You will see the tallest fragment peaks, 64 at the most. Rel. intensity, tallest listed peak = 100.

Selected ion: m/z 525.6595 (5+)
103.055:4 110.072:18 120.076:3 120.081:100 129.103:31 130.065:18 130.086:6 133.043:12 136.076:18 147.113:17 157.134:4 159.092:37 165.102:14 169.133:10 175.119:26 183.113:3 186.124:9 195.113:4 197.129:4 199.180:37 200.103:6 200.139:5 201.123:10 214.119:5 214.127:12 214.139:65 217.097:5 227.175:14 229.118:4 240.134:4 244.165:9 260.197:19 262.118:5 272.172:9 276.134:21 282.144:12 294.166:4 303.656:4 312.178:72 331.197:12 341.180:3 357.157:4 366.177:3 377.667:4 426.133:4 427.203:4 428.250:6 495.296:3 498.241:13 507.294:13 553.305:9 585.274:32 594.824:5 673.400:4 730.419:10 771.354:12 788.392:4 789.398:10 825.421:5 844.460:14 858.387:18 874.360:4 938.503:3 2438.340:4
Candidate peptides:
- FNQKGEVYKAQIM(+15.99)NVSWSADHR: 0.90
Elemental formula: C115H174N34O35S | Precursor error: +0.4 ppm | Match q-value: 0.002 | Order taken from the database: F1-N2, Q3-V15
Matched peaks: y1 (175.119) | y2 (312.178) | y3 (427.203) | y4 (498.241) | y5 (585.274) | y6 (771.354) | y7 (858.387) | y20^3+ (788.392) | b2 (262.118) | y2-18 (294.166) | y6-17^2+ (377.667) | internal KG (186.124) | internal AQ (200.103) | internal KA (200.139) | internal EV-28 (201.123) | internal NV (214.119) | internal EV (229.118) | immonium H (110.072) | immonium F (120.081) | immonium Y (136.076) | immonium W (159.092)

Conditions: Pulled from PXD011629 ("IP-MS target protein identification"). Conditions of this sample: material: SDS-PAGE gel band of immunoprecipitate; treatment: immunoprecipitation with monoclonal antibody; extract: antibody pull-down, in-gel digest. Enzyme used for proteolysis: trypsin. Fragmentation method: HCD.